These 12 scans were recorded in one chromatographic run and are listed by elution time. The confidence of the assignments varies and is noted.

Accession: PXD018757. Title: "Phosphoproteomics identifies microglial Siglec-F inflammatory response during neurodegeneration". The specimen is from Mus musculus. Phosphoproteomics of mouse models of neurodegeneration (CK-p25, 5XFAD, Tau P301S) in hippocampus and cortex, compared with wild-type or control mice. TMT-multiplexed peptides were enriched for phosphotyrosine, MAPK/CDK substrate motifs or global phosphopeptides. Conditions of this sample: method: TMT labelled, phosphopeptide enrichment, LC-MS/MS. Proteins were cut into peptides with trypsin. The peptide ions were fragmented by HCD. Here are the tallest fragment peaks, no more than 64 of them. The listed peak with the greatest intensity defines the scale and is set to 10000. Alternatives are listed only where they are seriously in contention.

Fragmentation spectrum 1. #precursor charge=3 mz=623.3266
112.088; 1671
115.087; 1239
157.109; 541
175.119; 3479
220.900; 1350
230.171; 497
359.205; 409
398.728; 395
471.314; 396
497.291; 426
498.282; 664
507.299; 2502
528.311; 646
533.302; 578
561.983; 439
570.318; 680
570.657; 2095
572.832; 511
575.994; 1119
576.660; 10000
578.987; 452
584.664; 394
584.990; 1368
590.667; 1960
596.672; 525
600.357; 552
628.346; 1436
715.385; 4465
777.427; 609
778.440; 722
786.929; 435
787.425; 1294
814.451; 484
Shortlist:
  [+229.1629]-GLAEDVTRTT[+79.9663]PSRR	tentative, 55%
  [+229.1629]-GLAEDVT[+79.9663]RTTPSRR	doubtful, 20%
  [+229.1629]-GLAEDVTRT[+79.9663]TPSRR	doubtful, 10%
Positional isomers that this scan does not fully resolve.
Protein's organism: Mus musculus
Peak annotations for the leading candidate: 715.385 -> b5+; 175.119 -> y1+; 590.667 -> precursor-H3PO4+++; 112.088 -> imm R-NH3; 628.346 -> b10-H3PO4++; 498.282 -> y4-NH3+; 528.311 -> y9-H3PO4++; 600.357 -> b4+; 157.109 -> y1-H2O+; 230.171 -> whole tag; 814.451 -> b6+; 497.291 -> y4-H2O+; 359.205 -> internal TRT; 471.314 -> b3+

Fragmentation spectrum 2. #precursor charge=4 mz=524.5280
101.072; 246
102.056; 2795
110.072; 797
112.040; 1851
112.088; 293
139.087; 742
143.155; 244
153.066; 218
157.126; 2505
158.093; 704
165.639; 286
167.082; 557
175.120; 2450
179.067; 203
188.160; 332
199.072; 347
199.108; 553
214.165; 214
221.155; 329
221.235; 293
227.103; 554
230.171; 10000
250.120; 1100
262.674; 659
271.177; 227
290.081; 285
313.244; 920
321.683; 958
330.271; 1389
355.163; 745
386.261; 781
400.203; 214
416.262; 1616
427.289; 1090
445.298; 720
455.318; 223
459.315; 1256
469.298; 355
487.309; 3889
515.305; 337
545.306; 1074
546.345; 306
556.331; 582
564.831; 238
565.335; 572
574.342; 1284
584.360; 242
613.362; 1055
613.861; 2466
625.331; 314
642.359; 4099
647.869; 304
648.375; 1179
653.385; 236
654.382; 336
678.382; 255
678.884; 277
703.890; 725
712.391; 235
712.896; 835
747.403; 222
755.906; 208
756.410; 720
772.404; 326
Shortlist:
  [+42.0106]-SK[+229.1629]SES[+79.9663]PK[+229.1629]EPEQLR	confident, 99%
Protein's organism: Mus musculus
Peak annotations: 230.171 -> whole tag; 642.359 -> y5+; 487.309 -> b2+; 102.056 -> a1+; 613.861 -> b7-H3PO4++; 175.120 -> y1+; 416.262 -> y3+; 574.342 -> b3+; 459.315 -> a2+; 427.289 -> internal K[+229.1629]S-H2O; 545.306 -> y4+; 613.362 -> y8++; 321.683 -> y5++; 355.163 -> internal PEQ; 445.298 -> internal K[+229.1629]S; 158.093 -> y1-NH3+; 556.331 -> b3-H2O+; 227.103 -> internal EP; 199.108 -> internal EP-CO; 469.298 -> b2-H2O+; 772.404 -> b5-H3PO4+; 625.331 -> y5-NH3+; 546.345 -> a3+; 647.869 -> y9-H3PO4++; 112.088 -> imm R-NH3; 678.884 -> b8-H3PO4++ iso1; 678.382 -> b8-H3PO4++; 101.072 -> imm Q; 584.360 -> internal PK[+229.1629]E; 564.831 -> y7++; 712.391 -> y10-H3PO4++; 271.177 -> y2-NH3+; 455.318 -> internal PK[+229.1629]; 755.906 -> y11-H3PO4++

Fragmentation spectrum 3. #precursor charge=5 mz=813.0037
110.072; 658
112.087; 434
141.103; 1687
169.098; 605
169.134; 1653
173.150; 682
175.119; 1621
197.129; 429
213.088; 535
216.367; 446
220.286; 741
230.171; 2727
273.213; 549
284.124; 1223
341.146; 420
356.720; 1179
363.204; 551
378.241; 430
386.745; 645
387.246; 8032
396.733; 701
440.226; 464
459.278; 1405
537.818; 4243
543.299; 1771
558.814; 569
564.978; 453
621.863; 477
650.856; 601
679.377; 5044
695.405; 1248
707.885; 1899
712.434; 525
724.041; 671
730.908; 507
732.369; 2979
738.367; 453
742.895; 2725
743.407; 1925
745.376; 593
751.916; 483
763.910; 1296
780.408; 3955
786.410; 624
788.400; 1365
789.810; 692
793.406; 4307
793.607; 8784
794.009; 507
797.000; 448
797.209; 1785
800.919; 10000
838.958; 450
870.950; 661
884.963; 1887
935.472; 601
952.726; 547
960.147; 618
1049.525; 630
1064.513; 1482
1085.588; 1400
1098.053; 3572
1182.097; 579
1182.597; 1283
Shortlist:
  [+229.1629]-ASAPRPPPAPADGADPAPVEESEARPDGEGS[+79.9663]PSK[+229.1629]GR	tentative, 55%
  [+229.1629]-ASAPRPPPAPADGADPAPVEESEARPDGEGSPS[+79.9663]K[+229.1629]GR	doubtful, 30%
Positional isomers that this scan does not fully resolve.
Protein's organism: Mus musculus
Peak annotations for the leading candidate: 800.919 -> b15++; 793.607 -> precursor-H3PO4^5 iso1; 387.246 -> y5++; 679.377 -> b12++; 793.406 -> precursor-H3PO4^5; 537.818 -> b9++; 1098.053 -> y19-H3PO4++; 230.171 -> whole tag; 743.407 -> b14++; 707.885 -> b13++; 884.963 -> b17++; 543.299 -> y9-H3PO4++; 141.103 -> internal AP-CO; 169.134 -> internal PV-CO; 175.119 -> y1+; 459.278 -> b3+; 1085.588 -> y9-H3PO4+; 1182.597 -> y21-H3PO4++ iso1; 695.405 -> b5-NH3+; 284.124 -> internal PAD; 356.720 -> b5++; 396.733 -> b6-NH3++; 870.950 -> y15-H3PO4++; 1049.525 -> y18-H3PO4++; 960.147 -> b27+++; 169.098 -> internal AP; 935.472 -> y16-H3PO4++; 1182.097 -> y21-H3PO4++; 363.204 -> internal PPPA; 273.213 -> a1+; 213.088 -> internal DP; 712.434 -> b5+; 621.863 -> b11++; 440.226 -> internal ARPD; 112.087 -> imm R-NH3; 378.241 -> y5-H2O++; 197.129 -> internal PV; 341.146 -> internal PADG

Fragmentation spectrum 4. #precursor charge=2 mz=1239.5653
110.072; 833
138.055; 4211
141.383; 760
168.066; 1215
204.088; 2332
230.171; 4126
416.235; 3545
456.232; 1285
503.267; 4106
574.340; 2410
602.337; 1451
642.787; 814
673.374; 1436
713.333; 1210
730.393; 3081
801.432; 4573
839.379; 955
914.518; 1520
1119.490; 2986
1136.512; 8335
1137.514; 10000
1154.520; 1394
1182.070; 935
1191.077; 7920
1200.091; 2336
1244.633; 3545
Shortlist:
  [+229.1629]-ADSVAGAIQSDPAEGS[+79.9663]QESHGR	confident, 98%
Protein's organism: Mus musculus
Peak annotations: 1137.514 -> y11-H3PO4+ iso1; 1136.512 -> y11-H3PO4+; 801.432 -> b7+; 230.171 -> whole tag; 503.267 -> b3+; 416.235 -> b2+; 1244.633 -> b11+; 730.393 -> b6+; 574.340 -> a4+; 914.518 -> b8+; 602.337 -> b4+; 673.374 -> b5+; 456.232 -> y4+; 713.333 -> y6+; 839.379 -> y8-H3PO4+; 110.072 -> imm H

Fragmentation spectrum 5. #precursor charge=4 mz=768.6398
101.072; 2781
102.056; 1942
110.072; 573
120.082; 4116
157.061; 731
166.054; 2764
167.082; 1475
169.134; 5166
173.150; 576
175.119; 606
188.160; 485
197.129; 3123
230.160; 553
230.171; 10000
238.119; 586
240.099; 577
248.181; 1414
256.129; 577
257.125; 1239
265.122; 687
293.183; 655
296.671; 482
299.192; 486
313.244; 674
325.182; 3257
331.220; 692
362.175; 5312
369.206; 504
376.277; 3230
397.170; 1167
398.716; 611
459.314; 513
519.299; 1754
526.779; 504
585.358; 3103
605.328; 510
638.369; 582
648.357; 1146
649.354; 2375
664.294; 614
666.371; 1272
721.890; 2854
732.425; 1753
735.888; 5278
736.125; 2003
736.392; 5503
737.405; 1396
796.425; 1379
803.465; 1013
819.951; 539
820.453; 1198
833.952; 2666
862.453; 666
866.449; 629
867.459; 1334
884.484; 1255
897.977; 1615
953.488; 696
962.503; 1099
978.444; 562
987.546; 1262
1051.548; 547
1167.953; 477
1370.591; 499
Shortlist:
  [+229.1629]-TTSFAESC[+57.0215]K[+229.1629]PVQQPSAFGS[+79.9663]M[+15.9949]K[+229.1629]	confident, 99%
Protein's organism: Mus musculus
Peak annotations: 230.171 -> whole tag; 736.392 -> b9++ iso1; 735.888 -> b9++; 120.082 -> imm F; 325.182 -> y4-H3PO4++; 376.277 -> y1+; 101.072 -> imm Q; 833.952 -> b11++; 649.354 -> y4-H3PO4+; 102.056 -> imm E; 519.299 -> b3+; 897.977 -> b12++; 737.405 -> b5+; 796.425 -> y5-H3PO4+; 867.459 -> y6-H3PO4+; 666.371 -> b4+; 648.357 -> b4-H2O+; 953.488 -> b7+; 331.220 -> b1+; 866.449 -> b6+; 398.716 -> y5-H3PO4++; 238.119 -> internal PSA-H2O; 638.369 -> a4+; 256.129 -> internal PSA; 1051.548 -> y8-H3PO4+; 459.314 -> y2-CH4SO+; 605.328 -> internal SC[+57.0215]K[+229.1629]; 296.671 -> y3-H3PO4++

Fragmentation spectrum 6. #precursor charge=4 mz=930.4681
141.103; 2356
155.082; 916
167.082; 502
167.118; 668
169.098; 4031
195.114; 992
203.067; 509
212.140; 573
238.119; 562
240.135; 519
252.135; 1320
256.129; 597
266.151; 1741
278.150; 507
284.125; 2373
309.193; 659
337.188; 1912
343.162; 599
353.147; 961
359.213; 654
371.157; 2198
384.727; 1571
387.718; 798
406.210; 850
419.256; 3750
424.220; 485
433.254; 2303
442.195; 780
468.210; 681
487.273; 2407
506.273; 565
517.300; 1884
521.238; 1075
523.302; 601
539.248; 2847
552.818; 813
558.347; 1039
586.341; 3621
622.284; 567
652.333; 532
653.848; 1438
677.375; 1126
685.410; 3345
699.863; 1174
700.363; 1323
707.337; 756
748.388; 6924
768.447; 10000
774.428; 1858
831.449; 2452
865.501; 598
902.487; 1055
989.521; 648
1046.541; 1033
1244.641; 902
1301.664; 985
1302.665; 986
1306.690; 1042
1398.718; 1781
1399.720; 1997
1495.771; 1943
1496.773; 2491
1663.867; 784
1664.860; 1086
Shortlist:
  [+229.1629]-EQVVT[+79.9663]PPAASDIPADSPAPAPPGPTGSAGPPGPPGPR	confident, 99%
Protein's organism: Mus musculus
Peak annotations: 768.447 -> b5-H3PO4+; 748.388 -> y17++; 169.098 -> internal PA; 586.341 -> b3+; 685.410 -> b4+; 539.248 -> internal PPAASD; 1496.773 -> y17+ iso1; 831.449 -> y9+; 487.273 -> b2+; 284.125 -> internal PAD; 141.103 -> internal PA-CO; 371.157 -> internal PADS; 1399.720 -> y16+ iso1; 1495.771 -> y17+; 337.188 -> internal PPAA; 774.428 -> y8+; 1398.718 -> y16+; 266.151 -> internal PPA; 700.363 -> y16++ iso1; 252.135 -> internal PPG; 699.863 -> y16++; 677.375 -> y7+; 1664.860 -> y19+ iso1; 902.487 -> y10+; 1306.690 -> b11-H3PO4+; 558.347 -> a3+; 1046.541 -> y12+; 195.114 -> internal PP; 1302.665 -> y15+ iso1; 1301.664 -> y15+; 155.082 -> internal PG; 1244.641 -> y14+; 406.210 -> internal PGPPG; 387.718 -> y8++; 1663.867 -> y19+; 442.195 -> internal PAASD; 468.210 -> internal PADSP; 167.118 -> internal PP-CO; 359.213 -> b1+; 989.521 -> y11+; 523.302 -> y5+; 343.162 -> internal PTGS; 865.501 -> b6-H3PO4+; 256.129 -> internal SPA; 506.273 -> y5-NH3+; 238.119 -> internal SPA-H2O; 240.135 -> internal PAA; 203.067 -> internal SD; 424.220 -> internal PPAAS

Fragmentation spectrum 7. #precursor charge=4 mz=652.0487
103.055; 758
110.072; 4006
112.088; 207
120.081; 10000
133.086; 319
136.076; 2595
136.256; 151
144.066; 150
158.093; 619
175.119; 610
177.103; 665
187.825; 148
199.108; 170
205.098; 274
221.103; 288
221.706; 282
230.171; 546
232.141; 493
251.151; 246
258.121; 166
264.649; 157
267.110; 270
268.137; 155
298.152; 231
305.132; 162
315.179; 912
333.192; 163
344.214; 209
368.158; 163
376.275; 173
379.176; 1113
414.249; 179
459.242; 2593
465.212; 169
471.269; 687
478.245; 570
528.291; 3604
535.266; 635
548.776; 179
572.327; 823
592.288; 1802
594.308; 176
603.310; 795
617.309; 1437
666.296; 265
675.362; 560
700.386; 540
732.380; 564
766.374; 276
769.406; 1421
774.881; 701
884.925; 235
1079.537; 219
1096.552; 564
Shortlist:
  [+229.1629]-NDLQS[+79.9663]PTEHISDYGFGGVM[+15.9949]GR	fairly confident, 95%
Protein's organism: Mus musculus
Peak annotations: 120.081 -> imm F; 110.072 -> imm H; 528.291 -> y6-CH4SO+; 136.076 -> imm Y; 459.242 -> b2+; 592.288 -> y6+; 617.309 -> b9-H3PO4++; 769.406 -> b5-H3PO4+; 379.176 -> y3+; 315.179 -> y3-CH4SO+; 572.327 -> b3+; 774.881 -> b12-H3PO4++; 471.269 -> y5-CH4SO+; 177.103 -> internal GF-CO; 535.266 -> y5+; 158.093 -> y1-NH3+; 175.119 -> y1+; 478.245 -> y4+; 1096.552 -> b8-H3PO4+; 732.380 -> y8-CH4SO+; 675.362 -> y7-CH4SO+; 230.171 -> whole tag; 700.386 -> b4+; 232.141 -> y2+; 205.098 -> internal GF; 267.110 -> internal EH; 666.296 -> b9++; 251.151 -> internal HI; 884.925 -> b14-H3PO4++; 344.214 -> b1+; 112.088 -> imm R-NH3; 414.249 -> y4-CH4SO+; 199.108 -> internal PT; 465.212 -> internal PTEH; 368.158 -> internal TEH; 268.137 -> y5++

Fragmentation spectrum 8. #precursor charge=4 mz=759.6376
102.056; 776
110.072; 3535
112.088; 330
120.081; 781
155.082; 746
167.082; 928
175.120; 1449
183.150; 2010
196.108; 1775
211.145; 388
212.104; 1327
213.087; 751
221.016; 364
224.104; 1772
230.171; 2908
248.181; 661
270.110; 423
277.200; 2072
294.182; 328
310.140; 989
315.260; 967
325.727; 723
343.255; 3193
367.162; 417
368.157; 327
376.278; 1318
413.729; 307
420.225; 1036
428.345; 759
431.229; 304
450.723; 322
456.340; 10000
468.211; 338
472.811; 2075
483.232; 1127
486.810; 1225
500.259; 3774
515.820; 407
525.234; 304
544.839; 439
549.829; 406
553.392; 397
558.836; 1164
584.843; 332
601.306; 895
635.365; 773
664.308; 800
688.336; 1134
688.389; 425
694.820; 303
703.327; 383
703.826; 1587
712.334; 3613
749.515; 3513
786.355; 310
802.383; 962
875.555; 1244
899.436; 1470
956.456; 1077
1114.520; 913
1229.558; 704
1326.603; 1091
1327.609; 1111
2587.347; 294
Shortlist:
  [+229.1629]-LIPPVGS[+79.9663]PGSSTPLPPDGTGPNSTPNNR	confident, 98%
Protein's organism: Mus musculus
Peak annotations: 456.340 -> b2+; 500.259 -> y4+; 712.334 -> y14++; 749.515 -> b5+; 343.255 -> b1+; 230.171 -> whole tag; 183.150 -> internal IP-CO; 703.826 -> y14-NH3++; 899.436 -> y8+; 175.120 -> y1+; 212.104 -> internal PN; 875.555 -> b7-H3PO4+; 688.336 -> y6+; 483.232 -> y4-NH3+; 1327.609 -> y13+ iso1; 1326.603 -> y13+; 956.456 -> y9+; 310.140 -> internal PPD; 315.260 -> a1+; 802.383 -> y7+; 1114.520 -> y11+; 601.306 -> y5+; 428.345 -> a2+; 213.087 -> internal PD; 155.082 -> internal PG; 1229.558 -> y12+; 270.110 -> internal PDG; 367.162 -> internal PPDG; 553.392 -> b3+; 211.145 -> internal IP; 703.327 -> y14-H2O++; 468.211 -> internal PPDGT; 112.088 -> imm R-NH3; 294.182 -> internal PPV; 525.234 -> internal PPDGTG

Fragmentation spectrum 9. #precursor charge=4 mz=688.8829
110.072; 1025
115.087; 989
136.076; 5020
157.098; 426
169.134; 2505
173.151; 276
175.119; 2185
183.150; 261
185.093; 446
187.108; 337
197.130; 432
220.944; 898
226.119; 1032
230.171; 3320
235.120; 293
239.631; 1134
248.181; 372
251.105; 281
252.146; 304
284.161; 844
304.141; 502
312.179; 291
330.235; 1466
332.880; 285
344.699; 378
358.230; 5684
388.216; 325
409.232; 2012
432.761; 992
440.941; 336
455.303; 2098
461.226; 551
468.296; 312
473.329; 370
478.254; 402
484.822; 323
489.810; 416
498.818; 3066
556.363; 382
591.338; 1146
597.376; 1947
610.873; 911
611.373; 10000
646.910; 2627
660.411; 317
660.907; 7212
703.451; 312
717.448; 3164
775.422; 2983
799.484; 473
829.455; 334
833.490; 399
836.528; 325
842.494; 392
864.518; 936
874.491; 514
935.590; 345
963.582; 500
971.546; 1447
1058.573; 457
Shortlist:
  [+229.1629]-QPPK[+229.1629]SPQVLYSPVSPLS[+79.9663]PHR	confident, 99%
Protein's organism: Mus musculus
Peak annotations: 611.373 -> b7++; 660.907 -> b8++; 358.230 -> b1+; 136.076 -> imm Y; 230.171 -> whole tag; 717.448 -> b9++; 498.818 -> b5++; 775.422 -> y7-H3PO4+; 169.134 -> internal PV-CO; 175.119 -> y1+; 455.303 -> b4++; 409.232 -> y3+; 330.235 -> a1+; 971.546 -> y9-H3PO4+; 591.338 -> y5-H3PO4+; 239.631 -> y4-H3PO4++; 226.119 -> internal PQ; 110.072 -> imm H; 864.518 -> internal PPK[+229.1629]SPQ; 284.161 -> internal SPV; 874.491 -> y8-H3PO4+; 1058.573 -> y10-H3PO4+; 185.093 -> internal SP; 197.130 -> internal PV; 157.098 -> internal SP-CO; 489.810 -> b5-H2O++; 478.254 -> y4-H3PO4+; 833.490 -> b11-H2O++; 842.494 -> b11++; 344.699 -> y6-H3PO4++; 187.108 -> internal VS; 388.216 -> y7-H3PO4++; 235.120 -> internal PH; 312.179 -> y2+; 251.105 -> internal YS

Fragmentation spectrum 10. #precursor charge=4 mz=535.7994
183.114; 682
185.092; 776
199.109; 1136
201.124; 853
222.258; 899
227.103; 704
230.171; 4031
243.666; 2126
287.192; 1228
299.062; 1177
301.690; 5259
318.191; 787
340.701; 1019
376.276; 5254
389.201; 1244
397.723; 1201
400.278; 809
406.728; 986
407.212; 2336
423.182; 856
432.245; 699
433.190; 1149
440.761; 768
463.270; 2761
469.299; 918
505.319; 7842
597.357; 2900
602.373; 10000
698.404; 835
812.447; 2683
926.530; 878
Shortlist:
  [+229.1629]-GIS[+79.9663]QTNLITTVTPEK[+229.1629]	fairly confident, 90%
  [+229.1629]-GISQT[+79.9663]NLITTVTPEK[+229.1629]	doubtful, 5%
Positional isomers that this scan does not fully resolve.
Peak annotations for the leading candidate: 602.373 -> y3+; 505.319 -> y2+; 301.690 -> y3++; 376.276 -> y1+; 230.171 -> whole tag; 597.357 -> b4-H3PO4+; 812.447 -> b6-H3PO4+; 287.192 -> b1+; 199.109 -> internal TP; 469.299 -> b3-H3PO4+; 201.124 -> internal TV; 698.404 -> b5-H3PO4+; 400.278 -> b2+; 227.103 -> internal PE; 183.114 -> internal TV-H2O

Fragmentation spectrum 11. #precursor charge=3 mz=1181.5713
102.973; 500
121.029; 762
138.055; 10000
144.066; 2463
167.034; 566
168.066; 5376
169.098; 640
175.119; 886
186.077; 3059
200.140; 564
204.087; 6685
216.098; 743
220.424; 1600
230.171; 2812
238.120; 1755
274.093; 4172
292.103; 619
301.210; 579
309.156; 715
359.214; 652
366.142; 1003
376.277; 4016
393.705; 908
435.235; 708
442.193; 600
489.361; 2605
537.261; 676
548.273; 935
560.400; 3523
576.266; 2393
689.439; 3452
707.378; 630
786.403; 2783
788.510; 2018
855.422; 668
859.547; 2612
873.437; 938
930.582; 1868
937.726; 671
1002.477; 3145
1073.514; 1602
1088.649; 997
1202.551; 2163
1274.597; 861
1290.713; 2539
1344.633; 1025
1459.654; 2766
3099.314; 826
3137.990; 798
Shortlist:
  [+229.1629]-EGC[+57.0215]PLSEAEAADQSATS[+79.9663]PAASDSAAAVEALK[+229.1629]	leaning, 65%
  [+229.1629]-EGC[+57.0215]PLSEAEAADQS[+79.9663]ATSPAASDSAAAVEALK[+229.1629]	doubtful, 15%
  [+229.1629]-EGC[+57.0215]PLSEAEAADQSAT[+79.9663]SPAASDSAAAVEALK[+229.1629]	doubtful, 10%
Positional isomers that this scan does not fully resolve.
Protein's organism: Mus musculus
Peak annotations for the leading candidate: 376.277 -> y1+; 560.400 -> y3+; 689.439 -> y4+; 1002.477 -> b7+; 230.171 -> whole tag; 786.403 -> b5+; 1459.654 -> b12+; 859.547 -> y6+; 489.361 -> y2+; 1290.713 -> y11+; 576.266 -> b3+; 1202.551 -> b9+; 788.510 -> y5+; 930.582 -> y7+; 1073.514 -> b8+; 1344.633 -> b11+; 1088.649 -> y9+; 873.437 -> b6+; 548.273 -> a3+; 216.098 -> internal QS; 855.422 -> b6-H2O+; 359.214 -> b1+; 169.098 -> internal PA; 442.193 -> internal PAASD

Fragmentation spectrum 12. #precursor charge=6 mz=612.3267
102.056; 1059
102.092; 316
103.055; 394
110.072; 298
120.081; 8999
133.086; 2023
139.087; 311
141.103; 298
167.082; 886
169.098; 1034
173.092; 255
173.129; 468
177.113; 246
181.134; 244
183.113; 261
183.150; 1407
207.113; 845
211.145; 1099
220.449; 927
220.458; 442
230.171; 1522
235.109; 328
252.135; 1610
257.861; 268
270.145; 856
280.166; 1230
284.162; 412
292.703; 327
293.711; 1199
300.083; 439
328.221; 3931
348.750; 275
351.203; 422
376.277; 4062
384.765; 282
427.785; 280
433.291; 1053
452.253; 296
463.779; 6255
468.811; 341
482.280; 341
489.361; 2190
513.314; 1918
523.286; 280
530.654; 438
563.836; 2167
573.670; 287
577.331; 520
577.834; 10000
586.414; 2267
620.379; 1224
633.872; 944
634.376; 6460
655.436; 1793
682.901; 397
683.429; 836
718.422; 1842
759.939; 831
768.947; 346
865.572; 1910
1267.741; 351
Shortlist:
  [+229.1629]-HK[+229.1629]SDVEIPATVTAFSFEDDSAPLS[+79.9663]PLK[+229.1629]	confident, 99%
Protein's organism: Mus musculus
Peak annotations: 577.834 -> b6++; 120.081 -> imm F; 634.376 -> b7++; 463.779 -> b4++; 376.277 -> y1+; 328.221 -> y4-H3PO4++; 586.414 -> y3+; 489.361 -> y2+; 513.314 -> b5++; 865.572 -> y6-H3PO4+; 718.422 -> b9++; 655.436 -> y4-H3PO4+; 252.135 -> internal PAT-H2O; 230.171 -> whole tag; 183.150 -> internal IP-CO; 293.711 -> y3++; 211.145 -> internal IP; 102.056 -> imm E; 433.291 -> y6-H3PO4++; 169.098 -> internal PA; 270.145 -> internal PAT; 207.113 -> internal FS-CO; 759.939 -> b10-H2O++; 682.901 -> b8++; 1267.741 -> b7+; 768.947 -> b10++; 468.811 -> y7-H3PO4++; 482.280 -> y6++; 235.109 -> internal FS; 141.103 -> internal PA-CO; 110.072 -> imm H; 384.765 -> y5-H3PO4++; 173.092 -> internal AT